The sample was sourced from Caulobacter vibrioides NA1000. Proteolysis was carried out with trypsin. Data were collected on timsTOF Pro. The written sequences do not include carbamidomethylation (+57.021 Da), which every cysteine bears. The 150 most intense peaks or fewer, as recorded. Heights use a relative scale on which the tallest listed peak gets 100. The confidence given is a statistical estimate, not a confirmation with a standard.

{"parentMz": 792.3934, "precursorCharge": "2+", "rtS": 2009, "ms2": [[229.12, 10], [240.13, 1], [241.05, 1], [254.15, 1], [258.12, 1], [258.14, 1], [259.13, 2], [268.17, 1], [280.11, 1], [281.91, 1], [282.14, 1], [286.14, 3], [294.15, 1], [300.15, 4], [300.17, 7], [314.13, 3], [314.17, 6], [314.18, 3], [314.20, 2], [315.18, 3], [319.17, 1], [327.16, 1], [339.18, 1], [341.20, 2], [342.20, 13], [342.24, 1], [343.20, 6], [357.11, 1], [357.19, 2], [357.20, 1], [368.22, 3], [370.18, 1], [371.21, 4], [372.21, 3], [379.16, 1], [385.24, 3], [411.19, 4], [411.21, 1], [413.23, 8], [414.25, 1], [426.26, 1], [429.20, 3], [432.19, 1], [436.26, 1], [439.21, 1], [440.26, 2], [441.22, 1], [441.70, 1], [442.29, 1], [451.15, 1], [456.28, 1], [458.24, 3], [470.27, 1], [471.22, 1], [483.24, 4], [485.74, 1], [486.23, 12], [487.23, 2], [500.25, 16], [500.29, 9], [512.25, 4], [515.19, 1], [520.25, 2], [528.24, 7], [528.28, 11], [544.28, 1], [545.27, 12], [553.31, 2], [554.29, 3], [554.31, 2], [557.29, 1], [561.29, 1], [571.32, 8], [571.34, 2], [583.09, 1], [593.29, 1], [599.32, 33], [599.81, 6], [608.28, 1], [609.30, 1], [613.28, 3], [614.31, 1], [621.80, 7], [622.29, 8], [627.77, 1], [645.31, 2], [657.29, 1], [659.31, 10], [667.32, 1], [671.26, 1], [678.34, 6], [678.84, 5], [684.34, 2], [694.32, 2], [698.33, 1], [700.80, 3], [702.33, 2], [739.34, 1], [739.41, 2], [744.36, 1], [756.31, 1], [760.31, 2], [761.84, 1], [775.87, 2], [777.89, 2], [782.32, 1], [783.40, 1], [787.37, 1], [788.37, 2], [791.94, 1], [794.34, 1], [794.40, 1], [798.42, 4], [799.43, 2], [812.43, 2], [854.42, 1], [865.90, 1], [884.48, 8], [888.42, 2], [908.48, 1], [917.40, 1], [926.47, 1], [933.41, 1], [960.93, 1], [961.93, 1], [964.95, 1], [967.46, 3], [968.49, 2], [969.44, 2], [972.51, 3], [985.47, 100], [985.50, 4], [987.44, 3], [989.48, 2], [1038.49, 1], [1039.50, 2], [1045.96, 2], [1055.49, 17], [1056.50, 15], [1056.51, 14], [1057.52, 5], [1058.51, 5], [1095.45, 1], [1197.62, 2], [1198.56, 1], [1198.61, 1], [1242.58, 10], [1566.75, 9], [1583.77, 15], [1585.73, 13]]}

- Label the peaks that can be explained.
  229.12 b2, 258.12 internal WA, 314.13 internal PES, 314.20 a3, 319.17 y3, 327.16 internal PTQ, 342.20 b3, 343.20 b3 isotope, 371.21 internal IWA, 500.25 internal EIWA, 500.29 a4, 520.25 y10-17^2, 528.24 y5-17, 528.28 b4, 545.27 y5, 571.32 a5, 599.32 b5, 613.28 y11-17^2, 621.80 y11^2, 659.31 y6, 678.34 y12^2, 787.37 y7, 888.42 y8, 967.46 y9-18, 985.47 y9, 1038.49 y10-18, 1039.50 y10-17, 1242.58 y11, 1583.77 p

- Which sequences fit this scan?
  VEIWAPTQNPESGR
Reliability: 99%